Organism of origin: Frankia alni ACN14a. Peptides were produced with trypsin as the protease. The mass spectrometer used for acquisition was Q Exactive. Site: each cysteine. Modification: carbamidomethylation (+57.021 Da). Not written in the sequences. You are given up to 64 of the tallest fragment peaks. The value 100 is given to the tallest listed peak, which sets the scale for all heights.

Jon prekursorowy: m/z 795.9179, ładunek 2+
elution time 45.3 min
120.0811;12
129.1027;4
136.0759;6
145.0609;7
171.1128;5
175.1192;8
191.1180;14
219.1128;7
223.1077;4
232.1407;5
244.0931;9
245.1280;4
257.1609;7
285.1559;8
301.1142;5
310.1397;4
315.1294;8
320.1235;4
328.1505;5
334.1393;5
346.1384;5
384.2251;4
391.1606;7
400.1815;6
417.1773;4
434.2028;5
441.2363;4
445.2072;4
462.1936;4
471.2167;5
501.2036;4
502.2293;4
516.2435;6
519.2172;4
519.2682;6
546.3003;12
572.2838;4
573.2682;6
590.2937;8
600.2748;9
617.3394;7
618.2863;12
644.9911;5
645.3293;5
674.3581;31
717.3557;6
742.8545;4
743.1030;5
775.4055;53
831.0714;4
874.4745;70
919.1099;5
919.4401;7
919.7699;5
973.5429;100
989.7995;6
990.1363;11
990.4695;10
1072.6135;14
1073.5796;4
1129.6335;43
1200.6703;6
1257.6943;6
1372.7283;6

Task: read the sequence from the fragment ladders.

Precursor at m/z 795.9179 and 2+, hence neutral mass 1589.821 Da.

The y-ion series, read from the C-terminus, with a start of 19.018 (water plus a proton):
y1 175.1192: +156.1014 = R
y2 232.1407: +57.0215 = G
y? 546.3003: +314.1596 = a gap (could be K + W, in either order)
y? 617.3394: +71.0391 = A
y? 674.3581: +57.0187 = G
y? 775.4055: +101.0474 = T
y? 874.4745: +99.0690 = V
y? 973.5429: +99.0684 = V
y? 1072.6135: +99.0706 = V
y? 1129.6335: +57.0200 = G
y? 1200.6703: +71.0368 = A
y? 1257.6943: +57.0240 = G
y? 1372.7283: +115.0340 = D
From the last y ion to the intact peptide (MH+): 218.10 = a gap (could be A + F, in either order)

b fragments, read from the N-terminus, starting with one proton (1.007):
b2 219.1128: +218.1055 = a gap (could be A + F, in either order)
b3 334.1393: +115.0265 = D
b4 391.1606: +57.0213 = G
b5 462.1936: +71.0330 = A
b6 519.2172: +57.0236 = G
b7 618.2863: +99.0691 = V
b8 717.3557: +99.0694 = V

So far the sequence reads <gap 218.1055>DGAGVVVTGA<gap 314.1596>GR, with masses in place of the unread parts.

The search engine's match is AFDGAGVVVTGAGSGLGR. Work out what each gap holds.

The gap of 218.1055 is AF, calculated 218.106.
The gap of 314.1596 is GSGL, calculated 314.159.
The peptide's calculated mass is 1589.816 Da.

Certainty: high
Assigned peaks:
  120.0811 imm F
  145.0609 internal GS
  171.1128 internal GL
  175.1192 y1
  191.1180 a2
  219.1128 b2
  232.1407 y2
  244.0931 internal DGA
  285.1559 internal GAGV
  301.1142 internal DGAG
  320.1235 internal FDG
  334.1393 b3
  391.1606 b4
  434.2028 a5
  462.1936 b5
  519.2172 b6
  546.3003 y6
  590.2937 a7
  600.2748 b7-H2O
  617.3394 y7
  618.2863 b7
  674.3581 y8
  717.3557 b8
  775.4055 y9
  874.4745 y10
  973.5429 y11
  1072.6135 y12
  1129.6335 y13
  1200.6703 y14
  1257.6943 y15
  1372.7283 y16